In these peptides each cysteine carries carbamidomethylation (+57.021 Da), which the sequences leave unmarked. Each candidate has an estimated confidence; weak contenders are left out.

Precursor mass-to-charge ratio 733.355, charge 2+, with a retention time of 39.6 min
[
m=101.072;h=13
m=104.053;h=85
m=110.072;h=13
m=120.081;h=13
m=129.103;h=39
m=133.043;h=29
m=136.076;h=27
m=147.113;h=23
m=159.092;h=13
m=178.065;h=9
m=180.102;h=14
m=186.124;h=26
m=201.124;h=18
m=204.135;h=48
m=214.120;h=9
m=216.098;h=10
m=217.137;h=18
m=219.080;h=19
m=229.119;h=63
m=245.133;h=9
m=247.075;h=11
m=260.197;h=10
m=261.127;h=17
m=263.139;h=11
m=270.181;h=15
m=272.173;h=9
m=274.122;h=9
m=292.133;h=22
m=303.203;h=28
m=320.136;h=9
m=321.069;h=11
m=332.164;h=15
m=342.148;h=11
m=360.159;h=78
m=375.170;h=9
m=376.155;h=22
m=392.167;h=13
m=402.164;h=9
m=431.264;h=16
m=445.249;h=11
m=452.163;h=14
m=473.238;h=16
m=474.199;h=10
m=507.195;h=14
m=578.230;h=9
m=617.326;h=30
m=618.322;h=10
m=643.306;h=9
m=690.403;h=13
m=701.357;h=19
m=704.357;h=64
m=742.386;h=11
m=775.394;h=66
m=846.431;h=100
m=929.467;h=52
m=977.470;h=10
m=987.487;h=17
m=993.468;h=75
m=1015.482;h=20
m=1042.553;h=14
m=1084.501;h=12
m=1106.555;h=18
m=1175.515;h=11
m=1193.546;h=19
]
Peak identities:
- 101.072: imm(Q)
- 104.053: imm(M)
- 129.103: y1-H2O
- 147.113: y1
- 186.124: y2-H2O
- 201.124: a2
- 204.135: y2
- 216.098: internal ASG
- 217.137: internal MI-CO
- 219.080: internal M[Oxidation]A
- 229.119: b2
- 245.133: internal MI
- 247.075: internal DM
- 261.127: internal IM[Oxidation]
- 303.203: y3
- 332.164: a3
- 342.148: b3-H2O
- 360.159: b3
- 392.167: internal MIM[Oxidation]
- 402.164: internal SGEQ
- 431.264: y4
- 445.249: a4
- 473.238: b4
- 507.195: internal DMIM[Oxidation]
- 617.326: y6
- 701.357: precursor-CH4SO 2+
- 704.357: y7
- 775.394: y8
- 846.431: y9
- 929.467: y10-CH4SO
- 993.468: y10
- 1042.553: y11-CH4SO
- 1106.555: y11
Top candidate: LDMIM[Oxidation]AASGEQVGK (confident, 99%)
Elemental formula: C60H104N16O22S2
Calculated mass: 1464.6953 Da
Matched intensity: 71%
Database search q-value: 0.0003
Precursor neutral mass: 1464.695 Da
Peptide ends: one end was not made by the enzyme
Order not fixed by the main ion series: L1-D2, G9-E10

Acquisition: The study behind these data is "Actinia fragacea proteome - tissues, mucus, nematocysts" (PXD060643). The sample comes from Actinia fragacea. Sample details: extract: SDT buffer protein extract, trypsin digest. Proteolysis: trypsin. The instrument was Q Exactive HF, and the fragmentation method was HCD.